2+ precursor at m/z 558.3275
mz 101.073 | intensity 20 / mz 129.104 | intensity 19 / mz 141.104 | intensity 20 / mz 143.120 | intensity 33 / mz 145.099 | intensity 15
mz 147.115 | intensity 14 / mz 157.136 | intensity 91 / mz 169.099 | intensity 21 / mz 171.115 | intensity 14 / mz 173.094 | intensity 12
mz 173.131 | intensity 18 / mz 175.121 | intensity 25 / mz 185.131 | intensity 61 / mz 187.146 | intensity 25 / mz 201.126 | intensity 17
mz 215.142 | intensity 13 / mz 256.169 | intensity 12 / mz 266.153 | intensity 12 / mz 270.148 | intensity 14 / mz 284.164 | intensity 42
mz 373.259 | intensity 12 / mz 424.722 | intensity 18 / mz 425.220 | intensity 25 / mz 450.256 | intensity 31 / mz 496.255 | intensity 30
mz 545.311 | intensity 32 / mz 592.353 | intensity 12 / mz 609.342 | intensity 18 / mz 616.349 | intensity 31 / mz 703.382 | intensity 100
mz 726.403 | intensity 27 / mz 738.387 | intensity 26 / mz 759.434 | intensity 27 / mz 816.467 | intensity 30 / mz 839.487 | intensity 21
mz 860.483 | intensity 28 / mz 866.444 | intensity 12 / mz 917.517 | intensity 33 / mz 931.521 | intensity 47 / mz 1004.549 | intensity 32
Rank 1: ALATGDEIVVK, probability 90%
PTMs: none
Theoretical neutral mass: 1114.6234 Da
Intensity explained: 28%
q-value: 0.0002
Observed mass: 1114.640 Da
Assigned peaks: {"157.136": "a2", "185.131": "b2", "931.521": "y9", "860.483": "y8", "759.434": "y7", "129.104": "y1-H2O", "147.115": "y1", "256.169": "b3"}
Likely co-fragmented peptide: ISTLSAGDVVR [z=2] - y1 175.121, b2 201.126, y3 373.259, y5 545.311, y6 616.349, y7 703.382, y8 816.467, y9 917.517, y10 1004.549

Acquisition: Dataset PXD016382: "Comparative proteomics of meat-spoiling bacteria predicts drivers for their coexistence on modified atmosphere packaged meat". Sample details: material: bacterial cells; medium: meat simulation medium; time: exponential growth phase. Proteins were subjected to digestion with trypsin. Mass spectrometer: Q Exactive HF-X. Fragmentation method: HCD.